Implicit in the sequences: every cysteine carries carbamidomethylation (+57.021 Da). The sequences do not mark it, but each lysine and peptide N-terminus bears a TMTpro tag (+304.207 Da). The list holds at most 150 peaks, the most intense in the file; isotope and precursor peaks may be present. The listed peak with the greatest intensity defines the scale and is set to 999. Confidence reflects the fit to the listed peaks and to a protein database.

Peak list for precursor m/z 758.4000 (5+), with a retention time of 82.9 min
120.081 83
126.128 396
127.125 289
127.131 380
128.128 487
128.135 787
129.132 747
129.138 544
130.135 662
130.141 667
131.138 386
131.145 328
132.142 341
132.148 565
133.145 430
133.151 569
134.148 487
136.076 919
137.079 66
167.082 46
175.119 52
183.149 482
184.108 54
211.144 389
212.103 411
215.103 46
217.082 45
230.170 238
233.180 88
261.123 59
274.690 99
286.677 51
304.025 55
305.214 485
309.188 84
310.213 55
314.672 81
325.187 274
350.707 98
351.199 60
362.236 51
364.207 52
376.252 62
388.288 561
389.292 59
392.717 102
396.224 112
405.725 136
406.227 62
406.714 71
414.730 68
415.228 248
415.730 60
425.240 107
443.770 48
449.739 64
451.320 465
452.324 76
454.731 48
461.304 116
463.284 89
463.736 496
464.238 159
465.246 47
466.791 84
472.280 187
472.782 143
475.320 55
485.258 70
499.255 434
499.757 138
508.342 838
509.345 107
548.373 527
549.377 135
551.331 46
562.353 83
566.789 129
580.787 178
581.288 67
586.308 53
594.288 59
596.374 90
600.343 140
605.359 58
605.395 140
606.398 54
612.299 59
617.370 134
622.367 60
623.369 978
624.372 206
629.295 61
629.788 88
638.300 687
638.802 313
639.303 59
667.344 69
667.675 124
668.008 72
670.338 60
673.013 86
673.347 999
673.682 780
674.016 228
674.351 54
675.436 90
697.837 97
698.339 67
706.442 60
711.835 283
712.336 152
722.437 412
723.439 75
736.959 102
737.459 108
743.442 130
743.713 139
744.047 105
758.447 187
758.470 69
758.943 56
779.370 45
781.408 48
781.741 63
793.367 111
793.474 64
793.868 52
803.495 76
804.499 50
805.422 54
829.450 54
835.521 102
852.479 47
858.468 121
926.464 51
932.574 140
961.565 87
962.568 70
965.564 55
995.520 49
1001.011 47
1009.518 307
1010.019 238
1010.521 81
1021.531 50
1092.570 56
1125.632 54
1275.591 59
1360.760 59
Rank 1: GTHM[Oxidation]ENAYDFYKPNLASEYPLVDGK
P(correct): 0.90
Other possibilities: none found
Mods: oxidation on M4
Calculated monoisotopic mass: 3786.9385 Da
Precursor mass error: +6.6 ppm
Intensity explained: 50%
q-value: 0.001
Protein: Hydroxymethylglutaryl-CoA synthase, mitochondrial (Hmgcs2, P22791)
Taxon: Rattus norvegicus
Neutral mass: 3786.964 Da
Order not fixed by the main ion series: M4-Y19
Peak labels: 120.081 Imm-F; 126.128 reporter; 127.125 reporter; 127.131 reporter; 128.128 reporter; 128.135 reporter; 129.132 reporter; 129.138 reporter; 130.135 reporter; 130.141 reporter; 131.138 reporter; 131.145 reporter; 132.142 reporter; 132.148 reporter; 133.145 reporter; 133.151 reporter; 134.148 reporter; 136.076 Imm-Y; 137.079 Imm-Y M+1; 305.214 tag ion; 310.213 PLV internal; 325.187 PNL internal; 362.236 b1; 396.224 PNLA internal; 425.240 PLVD internal; 451.320 y1; 452.324 y1 M+1; 463.284 b2; 466.791 y6++; 508.342 y2; 509.345 y2 M+1; 600.343 b3; 605.359 y3-H2O; 612.299 PNLASE internal; 623.369 y3; 624.372 y3 M+1; 722.437 y4; 723.439 y4 M+1; 743.442 FYK internal; 835.521 y5; 858.468 DFYK internal; 926.464 b6-CH4SO; 932.574 y6; 1275.591 b9-CH4SO

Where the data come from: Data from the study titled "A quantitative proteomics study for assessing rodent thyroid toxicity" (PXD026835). Sample species: Rattus norvegicus. Tissue lysed in RIPA buffer with inhibitors; SP3 digestion with trypsin; TMTpro 16-plex labelling; two fractions; nano-LC (UltiMate 3000, NanoMate ESI) on Q Exactive HF, top-15 data-dependent acquisition. Sample details: strain: Wistar (RjHan:WI), male; material: liver; fraction: 2. Protein cleavage by trypsin. Fragmentation was carried out by HCD, with Q Exactive HF as the instrument.